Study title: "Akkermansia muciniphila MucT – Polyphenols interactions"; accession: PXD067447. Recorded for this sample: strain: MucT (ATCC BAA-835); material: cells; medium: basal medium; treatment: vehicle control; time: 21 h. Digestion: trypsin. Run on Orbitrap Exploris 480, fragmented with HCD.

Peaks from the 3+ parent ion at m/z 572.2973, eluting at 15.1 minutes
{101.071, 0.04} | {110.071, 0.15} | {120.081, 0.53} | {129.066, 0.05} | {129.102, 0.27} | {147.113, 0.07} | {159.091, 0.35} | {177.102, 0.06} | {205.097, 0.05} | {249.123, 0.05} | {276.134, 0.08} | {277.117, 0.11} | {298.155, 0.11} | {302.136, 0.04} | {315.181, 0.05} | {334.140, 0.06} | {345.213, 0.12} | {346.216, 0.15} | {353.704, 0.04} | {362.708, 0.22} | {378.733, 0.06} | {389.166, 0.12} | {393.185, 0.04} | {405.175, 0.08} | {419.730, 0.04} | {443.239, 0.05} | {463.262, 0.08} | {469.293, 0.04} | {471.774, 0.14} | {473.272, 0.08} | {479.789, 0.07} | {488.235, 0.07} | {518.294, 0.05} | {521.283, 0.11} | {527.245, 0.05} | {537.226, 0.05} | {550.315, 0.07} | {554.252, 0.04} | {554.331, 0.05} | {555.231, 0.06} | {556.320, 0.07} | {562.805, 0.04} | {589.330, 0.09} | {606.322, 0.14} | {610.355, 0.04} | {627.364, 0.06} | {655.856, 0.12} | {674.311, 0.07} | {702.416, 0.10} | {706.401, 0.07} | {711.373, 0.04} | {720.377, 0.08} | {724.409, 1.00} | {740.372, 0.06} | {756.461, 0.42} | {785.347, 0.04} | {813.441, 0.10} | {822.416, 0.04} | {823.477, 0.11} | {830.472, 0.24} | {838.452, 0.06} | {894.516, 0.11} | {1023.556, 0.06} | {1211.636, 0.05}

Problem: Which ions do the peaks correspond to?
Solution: {"a2": 101.071, "imm H": 110.071, "imm F": 120.081, "b2": 129.066, "y1-H2O": 129.102, "y1": 147.113, "GF-CO internal": 177.102, "GF internal": 205.097, "FE-CO internal": 249.123, "b3": 276.134, "FE internal": 277.117, "TEA internal": 302.136, "GFE internal": 334.140, "y7-H2O++": 353.704, "y7++": 362.708, "STEA internal": 389.166, "PASH internal": 393.185, "b4": 405.175, "PASHK internal": 521.283, "y5": 556.320, "y11++": 562.805, "y12++": 606.322, "y13++": 655.856, "b7-H2O": 674.311, "y7-H2O": 706.401, "y14-H2O++": 711.373, "y14++": 720.377, "y7": 724.409, "y16++": 822.416, "y8": 823.477, "y9": 894.516, "y10": 1023.556, "y12": 1211.636}

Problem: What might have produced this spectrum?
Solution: AGFEVSTEAVPASHKGK
Match probability: 0.99
Likely co-fragmented peptide: WKQLAGGGSLK/2 at m/z 572.83, with b2 315.181, b3 443.239, y6 518.294, y7 589.330, b5 627.364, y8 702.416, y9 830.472